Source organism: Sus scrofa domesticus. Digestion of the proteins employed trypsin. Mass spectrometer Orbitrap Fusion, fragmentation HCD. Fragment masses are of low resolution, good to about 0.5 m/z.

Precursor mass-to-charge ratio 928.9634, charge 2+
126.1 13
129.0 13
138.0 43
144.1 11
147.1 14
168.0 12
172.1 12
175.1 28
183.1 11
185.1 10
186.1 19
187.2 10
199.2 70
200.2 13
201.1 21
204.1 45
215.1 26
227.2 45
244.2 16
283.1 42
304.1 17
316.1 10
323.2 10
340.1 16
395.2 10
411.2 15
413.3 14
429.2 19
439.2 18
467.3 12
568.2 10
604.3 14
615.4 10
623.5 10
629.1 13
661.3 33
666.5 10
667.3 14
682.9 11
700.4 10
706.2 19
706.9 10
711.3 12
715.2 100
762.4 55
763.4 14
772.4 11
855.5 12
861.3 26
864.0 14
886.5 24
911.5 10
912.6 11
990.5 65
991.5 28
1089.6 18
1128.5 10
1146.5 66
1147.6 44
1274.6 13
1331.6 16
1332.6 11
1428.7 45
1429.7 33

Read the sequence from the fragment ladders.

The 2+ precursor ion, m/z 928.9634, has neutral mass 1855.912 Da.

y ladder, starting at 19.018 for water plus a proton, read from the C-terminus:
y1 175.1: +156.1 = R
y2 304.1: +129.0 = E
y3 467.3: +163.2 = Y
y4 604.3: +137.0 = H
y5 661.3: +57.0 = G
y6 762.4: +101.1 = T
y7 861.3: +98.9 = V
y8 990.5: +129.2 = E
y9 1089.6: +99.1 = V
y10 1146.5: +56.9 = G
y11 1274.6: +128.1 = K/Q
y12 1331.6: +57.0 = G
y13 1428.7: +97.1 = P
Mass difference, last y ion to MH+: 428.2 = a gap, not read here

b series, N-terminal end first, starting from the mass of a proton (1.007):
b2 227.2: +226.2 = a gap (could be E + P, or L/I + L/I, in either order)
b4 429.2: +202.0 = a gap (could be A + M, or D + S, or T + T, in either order)
b(n) 711.3: +282.1 = a gap, not read here

Combined: [226.2][202.0]PG(K/Q)GVEVTGHYER. These steps give only the mass of each gap.

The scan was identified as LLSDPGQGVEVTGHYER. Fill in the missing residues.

226.2: LL, 226.168 by calculation
202.0: SD, 202.059 by calculation
Its calculated mass is 1855.906 Da, and the precursor gives 1855.912.

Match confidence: 0.99
Marked peaks: y1 (175.1), a2 (199.2), b2 (227.2), y2 (304.1), b4-H2O (411.2), b4 (429.2), y3 (467.3), y4 (604.3), y5 (661.3), y12²⁺ (666.5), b7 (711.3), y13²⁺ (715.2), y6 (762.4), y6 M+1 (763.4), y14²⁺ (772.4), y7 (861.3), y8 (990.5), y8 M+1 (991.5), y9 (1089.6), y10-H2O (1128.5), y10 (1146.5), y10 M+1 (1147.6), y11 (1274.6), y12 (1331.6), y12 M+1 (1332.6), y13 (1428.7), y13 M+1 (1429.7)